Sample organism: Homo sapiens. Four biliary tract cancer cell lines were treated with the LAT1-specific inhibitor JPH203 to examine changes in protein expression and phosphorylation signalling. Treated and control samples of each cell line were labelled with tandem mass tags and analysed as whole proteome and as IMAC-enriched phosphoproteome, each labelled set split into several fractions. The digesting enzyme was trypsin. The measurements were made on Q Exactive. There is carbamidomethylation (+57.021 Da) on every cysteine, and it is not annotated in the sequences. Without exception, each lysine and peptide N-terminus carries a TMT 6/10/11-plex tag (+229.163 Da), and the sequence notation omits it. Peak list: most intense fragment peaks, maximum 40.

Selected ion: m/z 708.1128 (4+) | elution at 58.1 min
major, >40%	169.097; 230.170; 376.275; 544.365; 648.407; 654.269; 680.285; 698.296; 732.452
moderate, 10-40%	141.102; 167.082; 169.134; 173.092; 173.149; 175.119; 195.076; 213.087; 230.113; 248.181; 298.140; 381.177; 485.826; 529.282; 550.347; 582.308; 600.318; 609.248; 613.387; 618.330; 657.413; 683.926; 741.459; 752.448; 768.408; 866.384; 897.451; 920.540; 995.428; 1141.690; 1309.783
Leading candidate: S(ph)ETAPAETATPAPVEKS(ph)PAK, good, 95%
Calculated monoisotopic mass: 2828.4219 Da; Error: +0.1 ppm; Bonds covered: 5 of 19; From protein: Histone H1.5 (H1-5, P16401); Protein positions: 2-21; Protein's organism: Homo sapiens; Stretches of unproven order: S1-A4, P5-A6, T8-S17, P18-A19
Assignments:
141.102  internal AP-CO
169.097  internal AP
173.092  internal TA
230.170  intact tag
298.140  internal PAE
376.275  y1
485.826  y5-H3PO4++
529.282  b3-H3PO4
544.365  y3
550.347  y6-H3PO4++
600.318  b4-H3PO4
609.248  b3-H2O
613.387  y4-H3PO4
648.407  y8-H3PO4++
680.285  b4-H2O
683.926  y9-H3PO4++
698.296  b4
732.452  y10-H3PO4++
768.408  b6-H3PO4
866.384  b6
897.451  b7-H3PO4
995.428  b7